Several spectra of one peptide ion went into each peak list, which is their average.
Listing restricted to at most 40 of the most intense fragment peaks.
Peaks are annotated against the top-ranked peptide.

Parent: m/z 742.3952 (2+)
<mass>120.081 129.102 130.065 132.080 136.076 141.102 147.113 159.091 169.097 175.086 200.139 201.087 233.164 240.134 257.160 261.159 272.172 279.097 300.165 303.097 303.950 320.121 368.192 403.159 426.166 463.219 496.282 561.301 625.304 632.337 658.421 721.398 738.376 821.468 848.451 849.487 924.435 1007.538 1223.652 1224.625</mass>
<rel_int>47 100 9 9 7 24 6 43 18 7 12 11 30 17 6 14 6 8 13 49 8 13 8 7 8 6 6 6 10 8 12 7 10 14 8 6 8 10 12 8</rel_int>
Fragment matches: immonium F 120.081; y1-H2O 129.102; immonium Y 136.076; y1 147.113; immonium W 159.091; a2 233.164; b2 261.159; internal SEW 403.159; internal YALD 463.219; y6 658.421; y7 821.468; y8 1007.538; y10 1223.652
Possible identities: {"IFSEWYALDLVK": "90%"}
Chemical formula: C73H106N14O19; Theoretical neutral mass: 1482.7759 Da; Cleavages seen: 5 of 11; Order not shown by the fragments: I1-F2, S3-E4, A7-V11

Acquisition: The biological source of the sample is Escherichia coli. Fragment ions were generated by HCD.